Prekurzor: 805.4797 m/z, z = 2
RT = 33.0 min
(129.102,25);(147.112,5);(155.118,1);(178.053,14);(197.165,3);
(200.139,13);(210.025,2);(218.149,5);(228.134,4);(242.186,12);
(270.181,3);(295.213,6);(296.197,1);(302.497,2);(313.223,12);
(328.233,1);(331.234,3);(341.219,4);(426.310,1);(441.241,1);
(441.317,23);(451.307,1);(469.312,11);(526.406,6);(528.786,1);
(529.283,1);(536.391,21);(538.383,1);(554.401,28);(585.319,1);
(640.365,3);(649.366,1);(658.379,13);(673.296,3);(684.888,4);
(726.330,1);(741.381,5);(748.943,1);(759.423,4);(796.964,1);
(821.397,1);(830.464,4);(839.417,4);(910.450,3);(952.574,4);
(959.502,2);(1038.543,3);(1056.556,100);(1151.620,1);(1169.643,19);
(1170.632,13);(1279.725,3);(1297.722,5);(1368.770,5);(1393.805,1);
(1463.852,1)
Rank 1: unidentified

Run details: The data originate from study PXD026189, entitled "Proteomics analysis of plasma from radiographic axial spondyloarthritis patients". Organism: Homo sapiens. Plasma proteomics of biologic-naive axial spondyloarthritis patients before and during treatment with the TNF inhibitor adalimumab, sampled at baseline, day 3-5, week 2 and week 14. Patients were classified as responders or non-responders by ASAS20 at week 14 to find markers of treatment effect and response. Conditions of this sample: material: depleted plasma; time: baseline; treatment: none (pre-treatment); clinical group: axial spondyloarthritis, responder. Protease: trypsin. The data come from Q Exactive HF.